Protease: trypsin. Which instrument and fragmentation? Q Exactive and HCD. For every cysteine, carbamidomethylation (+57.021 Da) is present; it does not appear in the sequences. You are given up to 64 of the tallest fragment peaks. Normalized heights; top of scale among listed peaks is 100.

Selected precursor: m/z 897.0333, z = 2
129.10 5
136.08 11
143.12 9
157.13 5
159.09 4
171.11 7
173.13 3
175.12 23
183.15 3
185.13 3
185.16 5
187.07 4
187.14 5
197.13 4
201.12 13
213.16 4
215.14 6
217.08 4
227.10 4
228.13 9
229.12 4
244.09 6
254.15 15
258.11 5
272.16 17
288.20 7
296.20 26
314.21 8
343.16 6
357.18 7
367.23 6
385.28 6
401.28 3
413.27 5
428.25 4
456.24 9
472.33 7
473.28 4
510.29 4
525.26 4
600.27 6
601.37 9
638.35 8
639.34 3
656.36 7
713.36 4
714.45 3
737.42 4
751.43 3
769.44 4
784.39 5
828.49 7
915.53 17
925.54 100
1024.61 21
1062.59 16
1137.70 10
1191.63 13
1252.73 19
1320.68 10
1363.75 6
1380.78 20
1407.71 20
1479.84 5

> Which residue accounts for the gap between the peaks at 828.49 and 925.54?
The distance between the peaks is 97.05, which fits the residue mass of proline (P), 97.05.

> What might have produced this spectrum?
ISLVQDLVPILEQVAR [near certain]

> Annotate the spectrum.
y8 = 925.54; b3-H2O = 296.20; y1 = 175.12; y9 = 1024.61; y12 = 1380.78; y11 = 1252.73; b2 = 201.12; y10 = 1137.70; internal-VA-CO = 143.12; internal-LVQD = 456.24; internal-VQ = 228.13; b6-H2O = 638.35; b3 = 314.21; b6 = 656.36; internal-QDL = 357.18; y7 = 828.49; internal-VA = 171.11; internal-VQD = 343.16; internal-QD = 244.09; a4 = 385.28; y12-NH3 = 1363.75; internal-EQ = 258.11; b4 = 413.27; internal-LV-CO = 185.16; y13 = 1479.84; internal-DL = 229.12; internal-SLVQ = 428.25; y4 = 473.28; internal-VP = 197.13; internal-LV = 213.16; b7 = 769.44; b6-NH3 = 639.34; a2 = 173.13; b7-H2O = 751.43